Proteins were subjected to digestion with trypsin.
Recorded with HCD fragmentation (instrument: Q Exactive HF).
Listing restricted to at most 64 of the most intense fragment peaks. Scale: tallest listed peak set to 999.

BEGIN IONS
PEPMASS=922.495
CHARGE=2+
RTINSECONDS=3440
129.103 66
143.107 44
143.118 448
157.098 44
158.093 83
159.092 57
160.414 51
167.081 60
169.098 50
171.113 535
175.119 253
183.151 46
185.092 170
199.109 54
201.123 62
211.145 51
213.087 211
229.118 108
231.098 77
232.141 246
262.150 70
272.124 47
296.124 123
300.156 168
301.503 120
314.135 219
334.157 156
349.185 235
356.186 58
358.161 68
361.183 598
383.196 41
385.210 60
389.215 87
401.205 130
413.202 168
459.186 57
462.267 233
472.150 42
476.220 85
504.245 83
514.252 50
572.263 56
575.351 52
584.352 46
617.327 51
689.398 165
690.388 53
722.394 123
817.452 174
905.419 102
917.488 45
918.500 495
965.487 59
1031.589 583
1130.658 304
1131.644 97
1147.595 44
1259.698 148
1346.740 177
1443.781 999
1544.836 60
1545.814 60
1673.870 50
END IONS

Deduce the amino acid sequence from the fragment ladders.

The uncharged mass of the precursor at m/z 922.495 (2+) is 1842.975 Da.

Here is the y series, read from the C-terminus and starting from water plus a proton (19.018):
y1 175.119: +156.101 = R
y2 262.150: +87.031 = S
y3 349.185: +87.035 = S
y4 462.267: +113.082 = L/I
y5 575.351: +113.084 = L/I
y6 689.398: +114.047 = N
y7 817.452: +128.054 = Q
y8 918.500: +101.048 = T
y9 1031.589: +113.089 = L/I
y10 1130.658: +99.069 = V
y11 1259.698: +129.040 = E
y12 1346.740: +87.042 = S
y13 1443.781: +97.041 = P
y14 1544.836: +101.055 = T
y15 1673.870: +129.034 = E
From the last y ion to the whole peptide (MH+): 170.11 = possibly A + V, or G + L/I

b ions: N-terminus first, starting mass one proton (1.007):
b2 171.113: +170.106 = possibly A + V, or G + L/I
b3 300.156: +129.043 = E
b4 401.205: +101.049 = T

Sequence with mass gaps: [170.106 Da]ETPSEVLTQNLLSSR. Each L may be isoleucine.

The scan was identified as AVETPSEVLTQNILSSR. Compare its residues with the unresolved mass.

AV accounts for the 170.106 gap (calc. 170.106).
Whole peptide: calculated 1842.969 Da, measured 1842.975.

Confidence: 99%
Peaks accounted for:
143.118 a2
157.098 int. PS-CO
158.093 y1-NH3
167.081 int. PS-H2O
171.113 b2
175.119 y1
185.092 int. PS
199.109 int. TP
201.123 int. LS
213.087 int. ET-H2O
229.118 int. VE
231.098 int. ET
262.150 y2
296.124 int. PSE-H2O
300.156 b3
314.135 int. PSE
349.185 y3
383.196 b4-H2O
401.205 b4
413.202 int. PSEV
462.267 y4
575.351 y5
689.398 y6
722.394 y13++
817.452 y7
918.500 y8
1031.589 y9
1130.658 y10
1259.698 y11
1346.740 y12
1443.781 y13
1544.836 y14
1673.870 y15